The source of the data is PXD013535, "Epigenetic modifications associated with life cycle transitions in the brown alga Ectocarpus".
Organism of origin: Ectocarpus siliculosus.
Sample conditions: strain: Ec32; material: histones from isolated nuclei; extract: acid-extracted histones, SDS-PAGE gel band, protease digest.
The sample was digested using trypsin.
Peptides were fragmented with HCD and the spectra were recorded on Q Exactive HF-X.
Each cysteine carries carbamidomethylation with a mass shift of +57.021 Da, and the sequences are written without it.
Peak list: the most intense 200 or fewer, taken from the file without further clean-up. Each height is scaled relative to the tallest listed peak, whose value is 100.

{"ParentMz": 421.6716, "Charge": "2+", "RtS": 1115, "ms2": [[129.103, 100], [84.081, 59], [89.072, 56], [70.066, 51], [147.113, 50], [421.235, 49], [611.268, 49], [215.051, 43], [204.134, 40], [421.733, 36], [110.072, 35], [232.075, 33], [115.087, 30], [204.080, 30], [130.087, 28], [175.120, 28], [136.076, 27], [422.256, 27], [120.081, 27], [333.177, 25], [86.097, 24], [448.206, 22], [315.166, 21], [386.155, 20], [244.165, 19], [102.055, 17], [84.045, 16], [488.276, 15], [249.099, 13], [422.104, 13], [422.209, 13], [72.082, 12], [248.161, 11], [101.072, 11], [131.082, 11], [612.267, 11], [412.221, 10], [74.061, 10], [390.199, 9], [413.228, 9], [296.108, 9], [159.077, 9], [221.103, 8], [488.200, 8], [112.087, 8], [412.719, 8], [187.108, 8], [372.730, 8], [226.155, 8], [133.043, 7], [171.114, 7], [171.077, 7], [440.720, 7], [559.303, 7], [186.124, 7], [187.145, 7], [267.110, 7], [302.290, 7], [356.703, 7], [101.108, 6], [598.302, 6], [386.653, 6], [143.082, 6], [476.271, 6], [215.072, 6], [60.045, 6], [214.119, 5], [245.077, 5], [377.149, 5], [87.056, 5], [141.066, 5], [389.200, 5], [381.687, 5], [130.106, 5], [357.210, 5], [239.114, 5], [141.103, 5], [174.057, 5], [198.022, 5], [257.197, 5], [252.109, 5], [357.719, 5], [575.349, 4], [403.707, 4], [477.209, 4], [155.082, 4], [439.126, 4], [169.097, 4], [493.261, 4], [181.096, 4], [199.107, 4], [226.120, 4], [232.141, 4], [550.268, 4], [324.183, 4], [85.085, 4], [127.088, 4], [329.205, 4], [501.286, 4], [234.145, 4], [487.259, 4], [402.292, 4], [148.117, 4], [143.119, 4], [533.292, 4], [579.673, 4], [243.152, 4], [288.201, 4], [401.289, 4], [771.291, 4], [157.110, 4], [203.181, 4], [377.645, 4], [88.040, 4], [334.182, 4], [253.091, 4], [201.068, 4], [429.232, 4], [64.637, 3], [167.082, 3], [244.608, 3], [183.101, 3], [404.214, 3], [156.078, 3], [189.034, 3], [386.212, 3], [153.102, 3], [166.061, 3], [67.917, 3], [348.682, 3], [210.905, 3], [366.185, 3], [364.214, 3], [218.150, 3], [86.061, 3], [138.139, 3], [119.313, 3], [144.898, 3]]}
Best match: ACYDEGK [99%]
PTMs: only the fixed ones | Elemental formula: C34H51N9O14S | Precursor error: +1.2 ppm | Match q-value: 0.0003 | Stretches of unproven order: none
Annotation: {"147.113": "y1 +K", "204.134": "y2 +G", "333.177": "y3 +E", "448.206": "y4 +D", "611.268": "y5 +Y", "386.155": "y6++ +C", "232.075": "b2 +AC", "129.103": "y1-H2O", "130.087": "y1-NH3", "186.124": "y2-H2O", "187.108": "y2-NH3", "315.166": "y3-H2O", "377.149": "y6-H2O++", "204.080": "a2", "439.126": "internal CYD", "84.045": "immonium E-H2O", "84.081": "immonium K-NH3", "88.040": "immonium D", "101.108": "immonium K", "102.055": "immonium E", "133.043": "immonium C(cam)", "136.076": "immonium Y", "85.085": "immonium K-NH3 isotope", "130.106": "y1-H2O isotope", "148.117": "y1 isotope", "334.182": "y3 isotope", "386.653": "y6++ isotope", "612.267": "y5 isotope"}